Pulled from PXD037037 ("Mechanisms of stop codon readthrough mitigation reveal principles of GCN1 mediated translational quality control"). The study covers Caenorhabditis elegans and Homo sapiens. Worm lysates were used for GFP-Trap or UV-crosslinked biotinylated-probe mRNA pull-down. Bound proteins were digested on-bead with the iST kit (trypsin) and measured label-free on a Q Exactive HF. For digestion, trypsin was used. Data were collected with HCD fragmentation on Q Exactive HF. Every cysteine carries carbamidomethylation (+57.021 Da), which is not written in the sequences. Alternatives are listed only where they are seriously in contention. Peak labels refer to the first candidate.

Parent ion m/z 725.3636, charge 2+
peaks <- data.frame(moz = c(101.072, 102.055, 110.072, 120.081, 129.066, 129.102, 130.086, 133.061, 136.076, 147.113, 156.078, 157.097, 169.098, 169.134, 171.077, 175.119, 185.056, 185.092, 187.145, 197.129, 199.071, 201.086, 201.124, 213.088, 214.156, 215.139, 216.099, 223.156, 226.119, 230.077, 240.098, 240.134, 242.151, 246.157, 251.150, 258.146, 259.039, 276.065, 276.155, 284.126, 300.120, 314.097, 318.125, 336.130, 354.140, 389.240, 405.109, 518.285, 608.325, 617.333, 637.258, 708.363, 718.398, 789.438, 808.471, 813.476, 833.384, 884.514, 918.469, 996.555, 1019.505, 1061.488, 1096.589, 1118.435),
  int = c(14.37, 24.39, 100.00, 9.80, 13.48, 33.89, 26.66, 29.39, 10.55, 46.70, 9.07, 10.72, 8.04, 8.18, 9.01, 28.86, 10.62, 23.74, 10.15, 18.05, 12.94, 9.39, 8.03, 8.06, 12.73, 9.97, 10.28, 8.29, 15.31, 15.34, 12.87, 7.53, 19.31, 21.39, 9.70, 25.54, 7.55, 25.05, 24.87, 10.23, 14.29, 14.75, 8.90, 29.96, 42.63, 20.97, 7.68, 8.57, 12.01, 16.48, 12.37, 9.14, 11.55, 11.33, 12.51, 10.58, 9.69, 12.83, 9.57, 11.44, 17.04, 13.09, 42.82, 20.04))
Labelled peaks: y1 = 147.113 | y2 = 276.155 | y3 = 389.240 | y4 = 518.285 | y7 = 813.476 | y8 = 884.514 | y10 = 1096.589 | y11(2+) = 617.333 | b3 = 354.140 | b6 = 637.258 | b8 = 833.384 | b10 = 1061.488 | y1-18 = 129.102 | y1-17 = 130.086 | y2-18 = 258.146 | y11-18(2+) = 608.325 | b2-18 = 199.071 | b3-18 = 336.130 | int. AP = 169.098 | int. PV-28 = 169.134 | int. PD-28 = 185.092 | int. PV = 197.129 | int. PD = 213.088 | int. PDA = 284.126 | imm(E) = 102.055 | imm(H) = 110.072
Top hit: SEHPDAPVVELEK
Confidence: near certain, 99%
Modified residues: none
Formula: C63H100N16O23
Precursor error: -1.4 ppm
Backbone bonds with an ion: 9 of 12
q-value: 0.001
Protein: Calx-beta domain-containing protein (ncx-1, G5EF08)
Species: Caenorhabditis elegans
Order not fixed by the main ion series: S1-E2, P4-D5, P7-V8